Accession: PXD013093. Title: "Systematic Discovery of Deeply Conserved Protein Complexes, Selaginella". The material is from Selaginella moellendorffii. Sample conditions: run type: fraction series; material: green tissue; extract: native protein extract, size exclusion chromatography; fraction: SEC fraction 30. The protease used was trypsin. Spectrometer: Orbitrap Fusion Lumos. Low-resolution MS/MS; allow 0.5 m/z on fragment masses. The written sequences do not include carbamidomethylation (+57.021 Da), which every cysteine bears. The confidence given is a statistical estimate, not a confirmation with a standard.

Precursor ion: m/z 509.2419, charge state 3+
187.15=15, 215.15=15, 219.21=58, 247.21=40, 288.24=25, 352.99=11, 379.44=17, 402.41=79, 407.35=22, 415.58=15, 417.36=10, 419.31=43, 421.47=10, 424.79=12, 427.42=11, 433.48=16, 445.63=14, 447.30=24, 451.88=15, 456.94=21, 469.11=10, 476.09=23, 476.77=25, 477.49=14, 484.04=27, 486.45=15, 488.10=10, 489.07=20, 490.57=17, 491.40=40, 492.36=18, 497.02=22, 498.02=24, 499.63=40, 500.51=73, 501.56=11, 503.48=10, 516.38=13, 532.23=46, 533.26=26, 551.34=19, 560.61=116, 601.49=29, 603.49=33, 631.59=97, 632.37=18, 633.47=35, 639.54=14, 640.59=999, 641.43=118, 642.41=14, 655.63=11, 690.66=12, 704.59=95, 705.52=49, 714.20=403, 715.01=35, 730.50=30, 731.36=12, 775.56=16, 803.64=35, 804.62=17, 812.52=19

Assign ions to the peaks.
a2 = 219.21; b2 = 247.21; b3 = 407.35; y4 = 419.31; b8++ = 498.02; y10++ = 560.61; b5 = 601.49; y11-H2O++ = 631.59; y6 = 633.47; y11++ = 640.59; y12++ = 714.20; b6 = 730.50; b6 isotope = 731.36

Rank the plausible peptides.
* VFCGHEYTLSNAK, very high, 99%

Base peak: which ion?
m/z 640.59 is identified as y11++, representing the last 11 residues (CGHEYTLSNAK), charge 2+.

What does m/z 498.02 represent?
m/z 498.02 represents b8++, namely the first 8 residues (VFCGHEYT), charge 2+.